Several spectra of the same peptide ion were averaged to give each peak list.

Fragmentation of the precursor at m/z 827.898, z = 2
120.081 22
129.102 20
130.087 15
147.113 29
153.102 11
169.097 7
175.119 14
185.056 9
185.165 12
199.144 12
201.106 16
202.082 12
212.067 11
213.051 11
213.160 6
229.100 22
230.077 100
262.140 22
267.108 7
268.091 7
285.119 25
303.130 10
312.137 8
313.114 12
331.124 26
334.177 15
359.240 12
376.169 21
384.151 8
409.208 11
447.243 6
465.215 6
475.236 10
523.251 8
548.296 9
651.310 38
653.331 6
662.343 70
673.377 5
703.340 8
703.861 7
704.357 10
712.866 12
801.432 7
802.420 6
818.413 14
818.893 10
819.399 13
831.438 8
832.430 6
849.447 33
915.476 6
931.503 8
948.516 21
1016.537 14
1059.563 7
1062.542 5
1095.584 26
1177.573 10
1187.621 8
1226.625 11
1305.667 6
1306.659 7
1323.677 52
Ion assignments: y1 +K 147.11, y2 +D 262.14, y3 +F 409.21, y4 +N 523.25, y6 +GA 651.31, b2 +DN 230.08, b3 +T 331.12, y1-H2O 129.10, y1-NH3 130.09, y7-H2O 832.43, y8-H2O 931.50, y11-H2O 1306.66, y12-H2O^2 704.36, b2-H2O 212.07, b2-NH3 213.05, b3-H2O 313.11, a2 202.08, a3 303.13, prec-H2O^2 818.89, PMF internal 376.17, PMFV internal 475.24, imm F 120.08, prec-H2O^2 13C 819.40
Match: DNTPMFVK(+71.04)GANFDK (99%)
Modifications: propionamide on K8
Calculated mass: 1653.7821 Da
Share of listed intensity explained: 44%
Cleavages seen: 7 of 13
Protein match: Glyceraldehyde-3-phosphate dehydrogenase A (gapA, P0A9B2)
Location: 125-138
Organism: Escherichia coli
Residues the ladder does not order: D1-N2, P4-K8, G9-A10

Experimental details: Organism: Escherichia coli. Ions fragmented via HCD.